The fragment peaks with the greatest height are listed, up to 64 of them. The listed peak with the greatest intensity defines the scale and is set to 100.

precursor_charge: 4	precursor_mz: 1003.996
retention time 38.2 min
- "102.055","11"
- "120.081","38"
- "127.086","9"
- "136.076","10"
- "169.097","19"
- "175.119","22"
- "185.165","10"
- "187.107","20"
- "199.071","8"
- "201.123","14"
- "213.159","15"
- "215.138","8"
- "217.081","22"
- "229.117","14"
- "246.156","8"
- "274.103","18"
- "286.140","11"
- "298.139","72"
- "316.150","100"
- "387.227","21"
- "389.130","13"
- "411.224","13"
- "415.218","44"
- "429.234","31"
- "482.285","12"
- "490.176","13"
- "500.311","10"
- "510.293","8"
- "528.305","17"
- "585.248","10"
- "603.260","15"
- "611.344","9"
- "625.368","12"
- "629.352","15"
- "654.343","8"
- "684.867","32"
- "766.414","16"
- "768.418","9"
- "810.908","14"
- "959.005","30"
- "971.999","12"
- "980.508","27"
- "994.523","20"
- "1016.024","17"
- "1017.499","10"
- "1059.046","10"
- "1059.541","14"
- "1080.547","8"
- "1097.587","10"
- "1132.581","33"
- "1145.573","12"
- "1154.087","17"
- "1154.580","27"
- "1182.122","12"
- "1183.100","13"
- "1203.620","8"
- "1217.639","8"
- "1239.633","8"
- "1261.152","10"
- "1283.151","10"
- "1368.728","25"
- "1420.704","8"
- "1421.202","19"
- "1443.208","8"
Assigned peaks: -
Putative peptide: no confident match
Measured neutral mass: 4011.955 Da

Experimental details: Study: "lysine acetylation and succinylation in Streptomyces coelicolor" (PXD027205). The sample under study is from Streptomyces coelicolor. The study maps lysine acetylation and succinylation in Streptomyces coelicolor and tests how deleting the sirtuin-type deacylases CobB1 and CobB2 changes them. Wild type was profiled for the acetylome, and wild type, ∆SccobB1 and ∆SccobB2 were quantified in three biological replicates after antibody enrichment of acetylated or succinylated peptides. The sample: strain: M145; material: mycelium cells; medium: TSB with 50 mM glucose; time: log phase, 2 days. Proteolytic enzyme: trypsin. The instrument was Q Exactive HF-X, and the fragmentation method was HCD.